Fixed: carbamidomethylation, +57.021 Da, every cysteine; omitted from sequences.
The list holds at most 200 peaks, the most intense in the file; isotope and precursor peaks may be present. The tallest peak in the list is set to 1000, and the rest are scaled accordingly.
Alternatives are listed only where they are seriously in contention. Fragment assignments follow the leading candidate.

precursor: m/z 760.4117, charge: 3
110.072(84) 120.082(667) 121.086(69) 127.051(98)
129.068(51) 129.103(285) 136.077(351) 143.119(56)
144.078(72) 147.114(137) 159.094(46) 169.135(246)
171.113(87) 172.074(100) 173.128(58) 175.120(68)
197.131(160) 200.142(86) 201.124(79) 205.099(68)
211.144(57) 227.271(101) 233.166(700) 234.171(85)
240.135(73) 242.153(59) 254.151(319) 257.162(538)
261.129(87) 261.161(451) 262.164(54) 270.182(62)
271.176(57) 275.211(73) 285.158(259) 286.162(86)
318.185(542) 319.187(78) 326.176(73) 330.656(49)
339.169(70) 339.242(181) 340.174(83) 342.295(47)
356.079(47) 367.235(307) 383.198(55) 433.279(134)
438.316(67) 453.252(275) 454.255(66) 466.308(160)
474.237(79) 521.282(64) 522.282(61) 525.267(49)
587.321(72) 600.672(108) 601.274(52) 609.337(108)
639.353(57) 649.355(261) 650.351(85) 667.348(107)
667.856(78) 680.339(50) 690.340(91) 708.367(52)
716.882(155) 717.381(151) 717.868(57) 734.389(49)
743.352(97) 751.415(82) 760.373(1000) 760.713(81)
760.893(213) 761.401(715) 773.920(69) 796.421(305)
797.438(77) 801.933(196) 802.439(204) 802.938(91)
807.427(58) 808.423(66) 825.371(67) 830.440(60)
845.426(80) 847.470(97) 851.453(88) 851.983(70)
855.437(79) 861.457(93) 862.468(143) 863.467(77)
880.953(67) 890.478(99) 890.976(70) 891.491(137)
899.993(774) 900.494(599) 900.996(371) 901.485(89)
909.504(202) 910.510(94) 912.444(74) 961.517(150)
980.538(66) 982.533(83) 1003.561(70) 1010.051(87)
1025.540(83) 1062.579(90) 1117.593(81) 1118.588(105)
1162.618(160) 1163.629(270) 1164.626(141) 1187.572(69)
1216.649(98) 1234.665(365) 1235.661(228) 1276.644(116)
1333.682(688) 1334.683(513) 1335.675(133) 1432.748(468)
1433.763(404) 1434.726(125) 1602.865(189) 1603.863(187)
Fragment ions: 147.11 is y(1) +K | 275.21 is y(2) +K | 433.28 is y(4) +SA | 649.36 is y(6) +SE | 796.42 is y(7) +F | 909.50 is y(8) +L | 1162.62 is y(11) +N[Ammonia-loss]GV | 1276.64 is y(12) +N | 1333.68 is y(13) +G | 667.35 is y(13)^2+ | 1432.75 is y(14) +V | 716.88 is y(14)^2+ | 1602.87 is y(16) +GI | 801.93 is y(16)^2+ | 851.45 is y(17)^2+ +V | 899.99 is y(18)^2+ +P | 1010.05 is y(20)^2+ +GY | 261.16 is b(2) +IF | 318.19 is b(3) +G | 734.39 is b(7) | 847.47 is b(8) +I | 1003.56 is b(10) +VG | 1117.59 is b(11) +N | 129.10 is y(1)-H2O | 891.49 is y(8)-H2O | 708.37 is y(14)-NH3^2+ | 233.17 is a(2) | 143.12 is internal GI-CO | 144.08 is internal GN-CO | 169.14 is internal PV-CO | 171.11 is internal GI | 172.07 is internal GN | 197.13 is internal PV | 200.14 is internal AK | 205.10 is internal FG | 254.15 is internal PVG | 270.18 is internal VGI | 367.24 is internal PVGI | 466.31 is internal PVGIV | 120.08 is F immonium | 136.08 is Y immonium | 121.09 is F immonium isotope | 234.17 is a(2) isotope | 262.16 is b(2) isotope | 319.19 is b(3) isotope | 717.38 is y(14)^2+ isotope | 802.44 is y(16)^2+ isotope | 802.94 is y(16)^2+ 2nd isotope | 900.49 is y(18)^2+ isotope | 901.00 is y(18)^2+ 2nd isotope | 910.51 is y(8) isotope | 1118.59 is b(11) isotope | 1334.68 is y(13) isotope | 1433.76 is y(14) isotope | 1603.86 is y(16) isotope
Peptide matches:
1. IFGYPVGIVGNN[Ammonia-loss]GVLFSESAKK 0.50
2. IFGYPVGIVGN[Ammonia-loss]NGVLFSESAKK 0.20
Same sequence; the site is what is uncertain.
Neutral mass: 2278.213 Da

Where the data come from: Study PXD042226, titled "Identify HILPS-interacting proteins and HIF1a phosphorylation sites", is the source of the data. The sample under study is from Homo sapiens. Sample conditions: material: RNA pull-down eluate; treatment: bait: biotinylated sense HILPS RNA. Protease: trypsin. MS instrument: Q Exactive | fragmentation: HCD.